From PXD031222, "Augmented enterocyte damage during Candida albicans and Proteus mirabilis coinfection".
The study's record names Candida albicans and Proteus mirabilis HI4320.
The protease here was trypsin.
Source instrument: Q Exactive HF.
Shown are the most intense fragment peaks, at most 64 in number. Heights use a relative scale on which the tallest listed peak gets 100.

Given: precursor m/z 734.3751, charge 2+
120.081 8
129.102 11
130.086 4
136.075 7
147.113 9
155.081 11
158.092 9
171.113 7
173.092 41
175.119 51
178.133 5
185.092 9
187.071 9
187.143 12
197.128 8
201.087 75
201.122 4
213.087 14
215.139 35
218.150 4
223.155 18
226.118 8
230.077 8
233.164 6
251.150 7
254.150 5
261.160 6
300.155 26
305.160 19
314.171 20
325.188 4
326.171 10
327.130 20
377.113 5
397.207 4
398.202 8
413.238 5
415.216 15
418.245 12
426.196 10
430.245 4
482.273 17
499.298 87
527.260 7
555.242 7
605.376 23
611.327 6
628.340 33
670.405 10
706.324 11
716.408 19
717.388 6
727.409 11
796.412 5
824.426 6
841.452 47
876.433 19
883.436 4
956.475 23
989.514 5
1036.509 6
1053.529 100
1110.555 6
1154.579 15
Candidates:
1. AEITPDNVEPQVR	99%
Modifications: none
Calculated mass: 1466.7365 Da
Bond coverage: 9 of 12
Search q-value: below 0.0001
Species: Proteus mirabilis
Precursor neutral mass: 1466.736 Da
Residues the ladder does not order: A1-E2, P10-V12
Identified fragments: 175.119 -> y1, 499.298 -> y4, 628.340 -> y5, 727.409 -> y6, 841.452 -> y7, 956.475 -> y8, 1053.529 -> y9, 1154.579 -> y10, 201.087 -> b2, 314.171 -> b3, 415.216 -> b4, 158.092 -> y1-NH3, 482.273 -> y4-NH3, 824.426 -> y7-NH3, 1036.509 -> y9-NH3, 397.207 -> b4-H2O, 173.092 -> a2, 185.092 -> int. PD-CO, 187.143 -> int. IT-CO, 197.128 -> int. IT-H2O, 213.087 -> int. PD, 215.139 -> int. IT, 226.118 -> int. PQ, 230.077 -> int. DN, 325.188 -> int. PQV, 326.171 -> int. VEP, 327.130 -> int. PDN, 426.196 -> int. PDNV, 555.242 -> int. PDNVE